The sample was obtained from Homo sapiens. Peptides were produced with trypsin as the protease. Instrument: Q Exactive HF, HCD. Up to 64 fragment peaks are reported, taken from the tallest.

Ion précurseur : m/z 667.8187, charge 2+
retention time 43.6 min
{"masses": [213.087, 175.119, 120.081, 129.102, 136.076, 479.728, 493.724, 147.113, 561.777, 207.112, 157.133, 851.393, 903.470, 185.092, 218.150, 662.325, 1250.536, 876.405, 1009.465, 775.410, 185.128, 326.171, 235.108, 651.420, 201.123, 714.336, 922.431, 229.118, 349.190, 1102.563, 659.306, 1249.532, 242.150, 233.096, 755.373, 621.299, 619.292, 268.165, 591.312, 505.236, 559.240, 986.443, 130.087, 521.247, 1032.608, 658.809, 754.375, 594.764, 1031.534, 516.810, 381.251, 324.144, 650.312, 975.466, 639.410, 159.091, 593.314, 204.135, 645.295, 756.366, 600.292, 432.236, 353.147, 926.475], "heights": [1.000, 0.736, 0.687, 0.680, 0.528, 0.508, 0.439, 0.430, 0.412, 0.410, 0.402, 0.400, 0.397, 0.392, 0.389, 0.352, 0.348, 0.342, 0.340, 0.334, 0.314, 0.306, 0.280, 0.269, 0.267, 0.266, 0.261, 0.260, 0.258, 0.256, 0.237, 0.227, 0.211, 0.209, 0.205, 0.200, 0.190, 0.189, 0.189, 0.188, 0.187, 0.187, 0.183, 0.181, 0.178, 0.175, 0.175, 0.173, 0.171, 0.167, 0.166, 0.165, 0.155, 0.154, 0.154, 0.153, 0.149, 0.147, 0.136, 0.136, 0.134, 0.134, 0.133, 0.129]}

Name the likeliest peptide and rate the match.
PDLSAHNNHMAK
Confidence in the match: 0.99

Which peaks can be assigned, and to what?
- y1, 147.113
- y2, 218.150
- y3, 349.190
- y5, 600.292
- y6, 714.336
- y7, 851.393
- y8, 922.431
- y9, 1009.465
- y9 2+, 505.236
- y10 2+, 561.777
- y11 2+, 619.292
- b2, 213.087
- b3, 326.171
- b6, 621.299
- b9, 986.443
- b9 2+, 493.724
- b10 2+, 559.240
- b11 2+, 594.764
- y1-H2O, 129.102
- y1-NH3, 130.087
- y2-NH3, 201.123
- a2, 185.092
- prec-H2O 2+, 658.809
- prec-NH3 2+, 659.306

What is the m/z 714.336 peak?
Ion: y6. m/z: 714.336. Corresponds to the last 6 residues (NNHMAK), charge 1+.

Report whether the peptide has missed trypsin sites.
None.